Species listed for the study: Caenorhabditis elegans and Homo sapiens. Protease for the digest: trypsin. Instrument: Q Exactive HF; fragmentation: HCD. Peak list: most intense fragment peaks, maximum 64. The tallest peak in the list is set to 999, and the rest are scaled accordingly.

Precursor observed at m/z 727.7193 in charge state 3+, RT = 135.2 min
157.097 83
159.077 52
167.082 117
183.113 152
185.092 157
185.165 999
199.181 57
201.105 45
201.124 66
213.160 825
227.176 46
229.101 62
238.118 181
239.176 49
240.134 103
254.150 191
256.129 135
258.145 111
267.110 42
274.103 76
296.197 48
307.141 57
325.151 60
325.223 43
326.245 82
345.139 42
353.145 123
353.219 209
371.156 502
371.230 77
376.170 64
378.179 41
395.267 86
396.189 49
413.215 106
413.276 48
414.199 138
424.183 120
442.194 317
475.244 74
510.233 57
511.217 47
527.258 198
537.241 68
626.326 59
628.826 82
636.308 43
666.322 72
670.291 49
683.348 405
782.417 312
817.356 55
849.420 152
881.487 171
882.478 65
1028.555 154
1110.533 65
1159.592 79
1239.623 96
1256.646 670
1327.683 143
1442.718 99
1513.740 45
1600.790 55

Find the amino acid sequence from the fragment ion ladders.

The precursor's neutral mass is 2180.136 Da, given m/z 727.7193 and charge 3+.

We read the y series from the C-terminus, starting from water plus a proton (19.018):
y? 413.215: +394.197 = a stretch that the mass alone does not identify
y? 527.258: +114.043 = N
y? 626.326: +99.068 = V
y? 683.348: +57.022 = G
y? 782.417: +99.069 = V
y? 881.487: +99.070 = V
y? 1028.555: +147.068 = F
y? 1159.592: +131.037 = M
y? 1256.646: +97.054 = P
y? 1327.683: +71.037 = A
y? 1442.718: +115.035 = D
y? 1513.740: +71.022 = A
y? 1600.790: +87.050 = S
From the last y ion to the intact peptide (MH+): 580.35 = a stretch that the mass alone does not identify

b ions: N-terminus first, starting mass one proton (1.007):
b2 213.160: +212.153 = a gap, perhaps L/I + V
b3 326.245: +113.085 = L/I
b4 413.276: +87.031 = S

b 413.276 plus y 1600.790 differs from the neutral mass plus two protons by 168.08 = a gap, perhaps A + P

That gives [212.153 Da]LS[168.08 Da]SADAPMFVVGVN[394.197 Da]; these steps do not settle the rest. L = Leu or Ile.

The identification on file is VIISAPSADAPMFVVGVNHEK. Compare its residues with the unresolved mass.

Gap 212.153 -> VI (212.152)
Gap 168.08 -> AP (168.090)
Gap 394.197 -> HEK (394.196)
Total: 2180.130 Da calculated, 2180.136 Da from the precursor.

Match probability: 0.99
Ion assignments:
y3 +HEK 413.22
y4 +N 527.26
y5 +V 626.33
y6 +G 683.35
y7 +V 782.42
y8 +V 881.49
y9 +F 1028.56
y10 +M 1159.59
y11 +P 1256.65
y11(2+) 628.83
y12 +A 1327.68
y13 +D 1442.72
y14 +A 1513.74
y15 +S 1600.79
y16(2+) +P 849.42
b2 +VI 213.16
b3 +I 326.25
b4 +S 413.28
y2-H2O 258.15
y3-NH3 396.19
y4-NH3 510.23
y6-NH3 666.32
y11-NH3 1239.62
b4-H2O 395.27
a2 185.17
internal VG 157.10
internal SA 159.08
internal PS-H2O 167.08
internal IS-H2O 183.11
internal PS 185.09
internal II-CO 199.18
internal PM-CO 201.11
internal IS 201.12
internal II 227.18
internal PM 229.10
internal SAP-H2O 238.12
internal SAP 256.13
internal HE 267.11
internal SAD 274.10
internal SADA 345.14
internal PSAD 371.16
internal PMF 376.17
internal PSADA 442.19